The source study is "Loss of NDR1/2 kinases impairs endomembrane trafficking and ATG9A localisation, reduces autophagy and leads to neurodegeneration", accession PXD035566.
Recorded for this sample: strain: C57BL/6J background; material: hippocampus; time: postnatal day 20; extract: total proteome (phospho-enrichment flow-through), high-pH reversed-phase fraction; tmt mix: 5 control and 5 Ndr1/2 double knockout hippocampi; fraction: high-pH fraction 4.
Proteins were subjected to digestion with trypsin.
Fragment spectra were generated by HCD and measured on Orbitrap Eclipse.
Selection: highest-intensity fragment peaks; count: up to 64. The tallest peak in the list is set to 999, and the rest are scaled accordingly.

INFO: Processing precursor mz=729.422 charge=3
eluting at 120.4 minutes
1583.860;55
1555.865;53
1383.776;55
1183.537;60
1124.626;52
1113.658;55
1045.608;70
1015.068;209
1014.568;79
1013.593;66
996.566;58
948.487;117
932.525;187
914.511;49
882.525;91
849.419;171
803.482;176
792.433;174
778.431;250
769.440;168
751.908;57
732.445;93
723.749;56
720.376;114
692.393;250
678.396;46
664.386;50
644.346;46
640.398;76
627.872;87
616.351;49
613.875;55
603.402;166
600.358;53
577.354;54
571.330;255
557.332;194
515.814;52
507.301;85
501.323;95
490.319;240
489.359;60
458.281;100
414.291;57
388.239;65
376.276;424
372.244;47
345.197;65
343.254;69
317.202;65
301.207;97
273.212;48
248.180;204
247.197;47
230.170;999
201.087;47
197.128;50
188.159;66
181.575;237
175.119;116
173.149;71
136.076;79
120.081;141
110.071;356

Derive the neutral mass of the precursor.
2185.244 Da = 3 × (m/z − 1.00728).

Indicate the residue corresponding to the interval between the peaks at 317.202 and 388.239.
With a residue mass of 71.037, alanine (A) matches the gap of 71.037.

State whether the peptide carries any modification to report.
Yes, it has a TMT 6/10/11-plex tag on the N-terminus and a TMT 6/10/11-plex tag on K15.

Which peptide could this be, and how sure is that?
(+229.16)-SALRELNQIEAELNK(+229.16)
Estimated confidence: 99%

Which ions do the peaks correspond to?
201.09 → internal EA
230.17 → tag ion
317.20 → b(1)
376.28 → y(1)
388.24 → b(2)
490.32 → y(2)
501.32 → b(3)
507.30 → b(7)(2+)
571.33 → b(8)(2+)
603.40 → y(3)
627.87 → b(9)(2+)
640.40 → b(4)-NH3
692.39 → b(10)(2+)
723.75 → p-NH3(3+)
732.45 → y(4)
769.44 → b(5)-NH3
792.43 → b(12)(2+)
803.48 → y(5)
882.53 → b(6)-NH3
914.51 → y(6)-H2O
932.53 → y(6)
996.57 → b(7)-NH3
1013.59 → b(7)
1045.61 → y(7)
1124.63 → b(8)-NH3
1383.78 → b(10)
1555.87 → a(12)
1583.86 → b(12)

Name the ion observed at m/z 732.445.
m/z 732.445 represents y(4), namely the last 4 residues (ELNK), charge 1+.

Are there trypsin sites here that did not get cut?
1 (after R4).

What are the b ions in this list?
b1, b2, b3, b7, b8, b9, b10 and b12.

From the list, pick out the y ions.
y1, y2, y3, y4, y5, y6 and y7.